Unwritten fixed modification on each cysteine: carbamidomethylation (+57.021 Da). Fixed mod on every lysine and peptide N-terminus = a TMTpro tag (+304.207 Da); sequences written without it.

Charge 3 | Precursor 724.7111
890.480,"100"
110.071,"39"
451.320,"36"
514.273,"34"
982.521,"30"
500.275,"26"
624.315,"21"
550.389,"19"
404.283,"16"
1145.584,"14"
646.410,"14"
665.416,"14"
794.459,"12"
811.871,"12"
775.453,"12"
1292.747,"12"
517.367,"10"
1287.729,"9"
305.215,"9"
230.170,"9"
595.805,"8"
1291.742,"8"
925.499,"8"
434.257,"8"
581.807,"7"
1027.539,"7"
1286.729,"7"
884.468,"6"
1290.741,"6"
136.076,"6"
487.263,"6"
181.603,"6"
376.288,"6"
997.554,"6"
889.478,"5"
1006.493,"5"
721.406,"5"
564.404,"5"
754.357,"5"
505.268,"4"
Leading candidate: VLEEDHYGMEDVK (very high, 99%)
PTMs: only the fixed ones
Elemental formula: C83[13C]14H152N18[15N]4O31S
Monoisotopic mass: 2171.1066 Da
Explained intensity: 76%
Protein match: Lon protease homolog, mitochondrial (Lonp1, Q8CGK3)
Organism: Mus musculus
Measured neutral mass: 2171.111 Da
Annotation:
890.480,"100" <b5>
110.071,"39" <H immonium>
451.320,"36" <y1>
514.273,"34" <b6++>
982.521,"30" <y6>
500.275,"26" <unknown>
624.315,"21" <b8++>
550.389,"19" <y2>
404.283,"16" <b1>
1145.584,"14" <y7>
646.410,"14" <b3>
665.416,"14" <y3>
794.459,"12" <y4>
811.871,"12" <b11++>
775.453,"12" <b4>
1292.747,"12" <unknown>
517.367,"10" <b2>
1287.729,"9" <unknown>
305.215,"9" <tag ion>
230.170,"9" <unknown>
595.805,"8" <b7++>
1291.742,"8" <unknown>
925.499,"8" <y5>
434.257,"8" <unknown>
581.807,"7" <unknown>
1027.539,"7" <b6>
1286.729,"7" <unknown>
884.468,"6" <unknown>
1290.741,"6" <unknown>
136.076,"6" <Y immonium>
487.263,"6" <unknown>
181.603,"6" <unknown>
376.288,"6" <a1>
997.554,"6" <unknown>
889.478,"5" <unknown>
1006.493,"5" <unknown>
721.406,"5" <unknown>
564.404,"5" <unknown>
754.357,"5" <b10++>
505.268,"4" <b6-H2O++>

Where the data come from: The sample analysed here came from Mus musculus. Sample conditions: multiplex: pooled TMTpro-16plex channels of mixed experimental conditions. Proteins were subjected to digestion with trypsin. Fragment spectra were generated by HCD and measured on Orbitrap Eclipse.